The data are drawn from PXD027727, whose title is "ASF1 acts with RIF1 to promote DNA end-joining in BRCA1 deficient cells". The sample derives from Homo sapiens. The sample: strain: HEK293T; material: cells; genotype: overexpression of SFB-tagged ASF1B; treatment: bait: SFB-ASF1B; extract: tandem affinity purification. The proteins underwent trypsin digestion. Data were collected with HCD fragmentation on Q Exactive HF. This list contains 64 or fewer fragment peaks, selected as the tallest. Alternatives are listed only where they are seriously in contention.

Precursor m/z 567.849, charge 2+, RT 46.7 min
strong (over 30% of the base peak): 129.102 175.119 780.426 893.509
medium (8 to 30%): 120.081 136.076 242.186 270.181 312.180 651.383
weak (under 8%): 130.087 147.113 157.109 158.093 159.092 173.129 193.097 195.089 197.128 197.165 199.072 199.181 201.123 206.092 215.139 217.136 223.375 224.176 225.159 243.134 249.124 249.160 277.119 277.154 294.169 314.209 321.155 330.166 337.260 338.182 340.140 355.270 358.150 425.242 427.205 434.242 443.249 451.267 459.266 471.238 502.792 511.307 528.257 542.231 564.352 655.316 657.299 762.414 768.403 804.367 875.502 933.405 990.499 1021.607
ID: IKIESLLYR 99%
Mods: none
Calculated mass: 1133.6808 Da
Matched intensity: 53%
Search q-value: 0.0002
Taxon: Homo sapiens
Measured neutral mass: 1133.683 Da
Residues whose order the peaks leave open: none
Fragment matches: Imm-Y 136.08; y1-H2O 157.11; y1-NH3 158.09; internal SL-CO 173.13; y1 175.12; internal SL 201.12; internal IE-CO 215.14; b2-H2O 224.18; b2-NH3 225.16; b2 242.19; internal IE 243.13; internal LY-CO 249.16; internal LY 277.15; internal SLL 314.21; y2-NH3 321.16; internal IES 330.17; b3-H2O 337.26; y2 338.18; b3 355.27; y3-NH3 434.24; internal IESL 443.25; y3 451.27; y8-NH3 2+ 502.79; y8 2+ 511.31; y4 564.35; y5 651.38; y6-H2O 762.41; y6 780.43; y7-H2O 875.50; y7 893.51; y8 1021.61